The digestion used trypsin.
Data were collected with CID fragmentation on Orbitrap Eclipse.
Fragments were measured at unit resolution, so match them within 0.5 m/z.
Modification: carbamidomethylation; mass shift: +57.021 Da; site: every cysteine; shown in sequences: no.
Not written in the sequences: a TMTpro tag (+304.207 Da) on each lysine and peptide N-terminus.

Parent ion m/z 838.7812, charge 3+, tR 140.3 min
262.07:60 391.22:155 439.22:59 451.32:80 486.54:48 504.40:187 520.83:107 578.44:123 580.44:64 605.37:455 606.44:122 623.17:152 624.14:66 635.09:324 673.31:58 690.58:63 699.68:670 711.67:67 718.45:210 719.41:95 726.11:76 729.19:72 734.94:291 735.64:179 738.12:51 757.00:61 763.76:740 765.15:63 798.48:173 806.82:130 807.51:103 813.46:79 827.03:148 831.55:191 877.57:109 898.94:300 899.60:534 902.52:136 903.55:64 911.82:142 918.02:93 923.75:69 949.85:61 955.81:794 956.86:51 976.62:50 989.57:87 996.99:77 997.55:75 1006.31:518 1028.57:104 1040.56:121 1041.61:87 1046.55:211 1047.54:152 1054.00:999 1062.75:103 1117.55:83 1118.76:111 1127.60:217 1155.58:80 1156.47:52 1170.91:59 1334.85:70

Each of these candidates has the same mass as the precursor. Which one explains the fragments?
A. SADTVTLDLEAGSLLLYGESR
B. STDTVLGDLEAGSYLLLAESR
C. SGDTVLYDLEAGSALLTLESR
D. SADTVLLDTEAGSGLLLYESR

SGDTVLYDLEAGSALLTLESR (C).

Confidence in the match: 99%
Fragment assignments: 262.07 -> y(2) | 391.22 -> y(3) | 504.40 -> y(4) | 520.83 -> b(7)++ | 578.44 -> b(8)++ | 605.37 -> y(5) | 606.44 -> y(5) isotope | 635.09 -> b(9)++ | 690.58 -> b(10)-H2O++ | 699.68 -> b(10)++ | 718.45 -> y(6) | 719.41 -> y(6) isotope | 726.11 -> b(11)-H2O++ | 734.94 -> b(11)++ | 738.12 -> y(14)++ | 763.76 -> b(12)++ | 806.82 -> b(13)++ | 813.46 -> y(7)-H2O | 831.55 -> y(7) | 877.57 -> b(6) | 898.94 -> b(15)++ | 902.52 -> y(8) | 903.55 -> y(8) isotope | 955.81 -> b(16)++ | 989.57 -> y(9) | 996.99 -> b(17)-H2O++ | 1006.31 -> b(17)++ | 1028.57 -> y(10)-H2O | 1040.56 -> b(7) | 1041.61 -> b(7) isotope | 1046.55 -> y(10) | 1047.54 -> y(10) isotope | 1062.75 -> b(18)++ | 1117.55 -> y(11) | 1155.58 -> b(8) | 1156.47 -> b(8) isotope | 1170.91 -> b(20)++